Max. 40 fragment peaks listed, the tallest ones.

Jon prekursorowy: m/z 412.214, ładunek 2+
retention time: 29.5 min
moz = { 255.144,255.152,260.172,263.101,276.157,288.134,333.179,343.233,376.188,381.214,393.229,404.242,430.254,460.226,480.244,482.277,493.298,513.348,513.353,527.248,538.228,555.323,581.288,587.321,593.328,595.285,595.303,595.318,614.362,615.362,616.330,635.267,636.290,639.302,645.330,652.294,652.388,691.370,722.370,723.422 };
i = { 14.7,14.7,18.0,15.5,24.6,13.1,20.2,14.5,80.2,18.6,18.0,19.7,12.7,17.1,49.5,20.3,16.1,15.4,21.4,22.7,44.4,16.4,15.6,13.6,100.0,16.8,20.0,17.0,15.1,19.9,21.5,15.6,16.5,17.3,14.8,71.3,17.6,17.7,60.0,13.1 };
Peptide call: TEIFDAK
How sure: 98%
Lower-ranked matches: n/a
Molecular formula: C37H58N8O13 | Calculated mass: 822.4123 Da | Matched intensity: 31% | Bond coverage: 4 of 6 | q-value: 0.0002 | Precursor neutral mass: 822.413 Da
Labelled peaks: y3 = 333.18; IFD internal = 376.19; y4 = 480.24; y5 = 593.33; y6 = 722.37

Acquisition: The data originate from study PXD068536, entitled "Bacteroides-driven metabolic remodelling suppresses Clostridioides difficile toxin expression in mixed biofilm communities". The origin of the sample is Phocaeicola dorei CL02T00C15. Sample conditions: strain: CL02T00C15; medium: SAB+ broth. Digestion protease: trypsin. Acquisition was done on timsTOF Pro.